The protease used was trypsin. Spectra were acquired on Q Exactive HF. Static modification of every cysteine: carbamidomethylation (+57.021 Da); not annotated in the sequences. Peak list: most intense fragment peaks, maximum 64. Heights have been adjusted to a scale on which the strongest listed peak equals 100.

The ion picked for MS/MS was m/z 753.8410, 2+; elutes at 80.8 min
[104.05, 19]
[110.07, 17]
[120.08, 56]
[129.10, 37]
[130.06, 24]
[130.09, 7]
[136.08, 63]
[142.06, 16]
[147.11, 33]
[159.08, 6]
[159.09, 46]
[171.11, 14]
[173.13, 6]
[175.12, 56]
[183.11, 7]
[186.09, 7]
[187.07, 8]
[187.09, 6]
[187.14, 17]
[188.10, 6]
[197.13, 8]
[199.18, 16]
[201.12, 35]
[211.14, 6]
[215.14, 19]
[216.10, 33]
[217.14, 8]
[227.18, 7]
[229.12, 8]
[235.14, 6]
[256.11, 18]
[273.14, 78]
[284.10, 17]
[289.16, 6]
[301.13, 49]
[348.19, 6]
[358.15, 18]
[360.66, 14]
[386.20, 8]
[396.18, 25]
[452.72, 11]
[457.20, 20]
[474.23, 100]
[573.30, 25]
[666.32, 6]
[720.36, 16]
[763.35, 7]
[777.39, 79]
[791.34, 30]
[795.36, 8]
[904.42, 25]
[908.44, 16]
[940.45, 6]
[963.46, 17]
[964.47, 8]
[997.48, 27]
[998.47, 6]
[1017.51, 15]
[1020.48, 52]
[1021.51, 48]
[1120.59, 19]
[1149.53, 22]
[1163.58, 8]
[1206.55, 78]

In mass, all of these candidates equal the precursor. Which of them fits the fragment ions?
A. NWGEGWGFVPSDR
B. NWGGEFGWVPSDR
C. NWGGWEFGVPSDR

Choice A (NWGEGWGFVPSDR).

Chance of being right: 0.99
Peak annotations:
* 474.23 = y4
* 777.39 = y7
* 273.14 = a2
* 1206.55 = y11
* 175.12 = y1
* 120.08 = Imm-F
* 1020.48 = y9
* 301.13 = b2
* 159.09 = Imm-W
* 573.30 = y5
* 1149.53 = y10
* 457.20 = y4-NH3
* 358.15 = b3
* 284.10 = b2-NH3
* 963.46 = y8
* 720.36 = y6
* 187.07 = int(GE)
* 197.13 = int(VP)
* 159.08 = int(GE-CO)